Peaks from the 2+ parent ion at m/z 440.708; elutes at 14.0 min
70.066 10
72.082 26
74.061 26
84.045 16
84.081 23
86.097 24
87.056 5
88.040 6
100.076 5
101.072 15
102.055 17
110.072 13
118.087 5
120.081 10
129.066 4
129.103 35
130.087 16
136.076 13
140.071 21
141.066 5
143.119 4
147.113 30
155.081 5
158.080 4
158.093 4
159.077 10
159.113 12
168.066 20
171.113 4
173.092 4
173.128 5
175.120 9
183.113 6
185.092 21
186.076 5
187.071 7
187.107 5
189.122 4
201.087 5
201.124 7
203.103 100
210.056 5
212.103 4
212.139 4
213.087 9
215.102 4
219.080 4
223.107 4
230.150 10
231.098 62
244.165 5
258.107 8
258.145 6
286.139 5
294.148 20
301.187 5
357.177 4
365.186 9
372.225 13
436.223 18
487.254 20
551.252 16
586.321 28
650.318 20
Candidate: TEVDAAM(ox)K
Estimated confidence: very high
Other candidates: none found
Elemental formula: C35H61N9O15S; Calculated mass: 879.4008 Da; Matched intensity: 68%; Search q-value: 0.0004; Protein's organism: Caenorhabditis elegans; Stretches of unproven order: T1-E2
Identified fragments:
| m/z | ion |
|---|---|
| 72.082 | immonium V |
| 74.061 | a1 |
| 84.045 | immonium E-H2O |
| 84.081 | immonium K-NH3 |
| 88.040 | immonium D |
| 102.055 | immonium E |
| 129.103 | y1-H2O |
| 130.087 | y1-NH3 |
| 147.113 | y1 |
| 159.077 | internal DA-CO |
| 187.071 | internal DA |
| 187.107 | internal VD-CO |
| 203.103 | a2 |
| 213.087 | b2-H2O |
| 215.102 | internal VD |
| 219.080 | internal AM(ox) |
| 230.150 | y2-CH4SO |
| 231.098 | b2 |
| 258.107 | internal DAA |
| 286.139 | internal VDA |
| 294.148 | y2 |
| 301.187 | y3-CH4SO |
| 357.177 | internal VDAA |
| 365.186 | y3 |
| 372.225 | y4-CH4SO |
| 436.223 | y4 |
| 487.254 | y5-CH4SO |
| 551.252 | y5 |
| 586.321 | y6-CH4SO |
| 650.318 | y6 |

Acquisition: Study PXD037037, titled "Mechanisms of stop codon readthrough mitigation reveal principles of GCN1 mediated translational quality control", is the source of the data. The study covers Caenorhabditis elegans and Homo sapiens. Digestion: trypsin. The mass spectrometer used was Q Exactive HF, with HCD as the fragmentation method.